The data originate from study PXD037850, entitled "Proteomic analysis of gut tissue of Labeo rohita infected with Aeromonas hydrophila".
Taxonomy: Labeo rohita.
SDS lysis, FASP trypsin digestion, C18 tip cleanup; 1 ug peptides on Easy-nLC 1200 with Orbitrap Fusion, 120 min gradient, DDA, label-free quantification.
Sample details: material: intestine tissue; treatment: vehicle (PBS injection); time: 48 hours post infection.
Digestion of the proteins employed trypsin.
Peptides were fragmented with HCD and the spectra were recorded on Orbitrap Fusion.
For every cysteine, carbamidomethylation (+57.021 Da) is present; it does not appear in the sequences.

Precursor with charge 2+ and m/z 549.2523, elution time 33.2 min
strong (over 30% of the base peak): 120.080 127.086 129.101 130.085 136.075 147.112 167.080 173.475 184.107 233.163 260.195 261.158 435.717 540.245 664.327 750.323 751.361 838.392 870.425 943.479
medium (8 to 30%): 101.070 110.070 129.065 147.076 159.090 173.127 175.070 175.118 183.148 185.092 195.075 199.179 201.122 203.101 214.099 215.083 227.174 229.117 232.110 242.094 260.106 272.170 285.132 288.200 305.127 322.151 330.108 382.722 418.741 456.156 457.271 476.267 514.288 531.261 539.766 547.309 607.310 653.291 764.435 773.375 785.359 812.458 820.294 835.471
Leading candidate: QMSSGMSEIK - near certain
Modified residues: none
Molecular formula: C43H76N12O17S2
Calculated monoisotopic mass: 1096.4893 Da
Precursor mass error: +0.7 ppm
Matched intensity: 33%
Bonds covered: 7 of 9
Residues whose order the peaks leave open: Q1-M2, S7-E8
Fragment ions: 147.11 [y1 +K]; 260.20 [y2 +I]; 476.27 [y4 +SE]; 607.31 [y5 +M]; 664.33 [y6 +G]; 751.36 [y7 +S]; 838.39 [y8 +S]; 260.11 [b2 +QM]; 129.10 [y1-18]; 130.09 [y1-17]; 242.09 [b2-18]; 330.11 [b3-17]; 820.29 [b8-18]; 101.07 [a1]; 232.11 [a2]; 540.25 [precursor-18^2]